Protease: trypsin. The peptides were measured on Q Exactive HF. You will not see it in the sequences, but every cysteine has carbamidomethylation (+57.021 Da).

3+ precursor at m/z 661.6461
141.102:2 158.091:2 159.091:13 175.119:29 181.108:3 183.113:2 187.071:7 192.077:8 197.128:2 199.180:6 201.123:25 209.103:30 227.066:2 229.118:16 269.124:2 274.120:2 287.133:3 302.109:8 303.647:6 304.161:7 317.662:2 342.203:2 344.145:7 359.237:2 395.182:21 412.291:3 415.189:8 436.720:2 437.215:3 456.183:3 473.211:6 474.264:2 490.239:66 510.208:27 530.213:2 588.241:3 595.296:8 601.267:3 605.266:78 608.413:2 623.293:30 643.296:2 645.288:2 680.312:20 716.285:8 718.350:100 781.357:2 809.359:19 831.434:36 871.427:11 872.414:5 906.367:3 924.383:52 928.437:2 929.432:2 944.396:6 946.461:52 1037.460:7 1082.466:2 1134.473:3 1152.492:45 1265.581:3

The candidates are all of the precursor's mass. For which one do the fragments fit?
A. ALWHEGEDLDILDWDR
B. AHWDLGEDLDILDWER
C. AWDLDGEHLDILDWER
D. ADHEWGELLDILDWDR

The peptide is AHWDLGEDLDILDWER (B). Matches (b and y ions) = 1 for A, 17 for B, 12 for C and 2 for D.

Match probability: 0.99
Fragment ions: y_1 at 175.119 | y_2 at 304.161 | y_3 at 490.239 | y_4 at 605.266 | y_5 at 718.350 | y_6 at 831.434 | y_7 at 946.461 | b_2 at 209.103 | b_3 at 395.182 | b_4 at 510.208 | b_5 at 623.293 | b_6 at 680.312 | b_7 at 809.359 | b_8 at 924.383 | b_9 at 1037.460 | b_10 at 1152.492 | b_11 at 1265.581 | y_1-NH3 at 158.091 | y_2-NH3 at 287.133 | y_3-NH3 at 473.211 | y_4-NH3 at 588.241 | y_7-NH3 at 929.432 | b_8-H2O at 906.367 | b_10-H2O at 1134.473 | a_2 at 181.108 | a_5 at 595.296 | a_7 at 781.357 | int. GE at 187.071 | int. DL-CO at 201.123 | int. DL at 229.118 | int. LDI at 342.203 | int. DLD at 344.145 | Imm-W at 159.091